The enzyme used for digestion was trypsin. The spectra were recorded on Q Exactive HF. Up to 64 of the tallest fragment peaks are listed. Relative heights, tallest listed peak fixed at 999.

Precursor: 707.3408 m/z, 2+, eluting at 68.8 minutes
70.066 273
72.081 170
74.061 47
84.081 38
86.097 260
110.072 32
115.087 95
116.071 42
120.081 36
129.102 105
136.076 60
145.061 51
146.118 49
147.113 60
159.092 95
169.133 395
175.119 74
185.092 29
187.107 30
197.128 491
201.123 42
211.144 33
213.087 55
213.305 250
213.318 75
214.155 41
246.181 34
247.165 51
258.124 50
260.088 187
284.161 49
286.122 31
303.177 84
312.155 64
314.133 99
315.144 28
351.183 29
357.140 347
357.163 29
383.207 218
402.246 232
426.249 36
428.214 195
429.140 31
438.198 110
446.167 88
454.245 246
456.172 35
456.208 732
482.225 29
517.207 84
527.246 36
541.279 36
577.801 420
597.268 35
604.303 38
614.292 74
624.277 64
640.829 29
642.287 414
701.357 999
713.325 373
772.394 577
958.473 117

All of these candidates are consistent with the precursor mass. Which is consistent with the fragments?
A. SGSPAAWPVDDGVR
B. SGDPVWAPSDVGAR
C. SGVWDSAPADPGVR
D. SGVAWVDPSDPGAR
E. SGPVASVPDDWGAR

Select B (SGDPVWAPSDVGAR). Match counts for b and y ions: 2 for A, 15 for B, 2 for C, 3 for D and 3 for E.

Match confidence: 0.99
Annotation:
701.357	y7
456.208	b5
772.394	y8
197.128	int(PV)
577.801	y11++
642.287	b6
169.133	int(PV-CO)
713.325	b7
357.140	b4
70.066	Imm-P
454.245	int(PVWA)
402.246	y4
383.207	int(PVW)
428.214	a5
260.088	b3
72.081	Imm-V
958.473	y9
438.198	b5-H2O
159.092	Imm-W
303.177	y3
614.292	a6
175.119	y1
312.155	int(DPV)
624.277	b6-H2O
213.087	int(DP)
145.061	b2
258.124	int(WA)
604.303	y6
527.246	int(PSDVGA)
185.092	int(PS)
351.183	y7++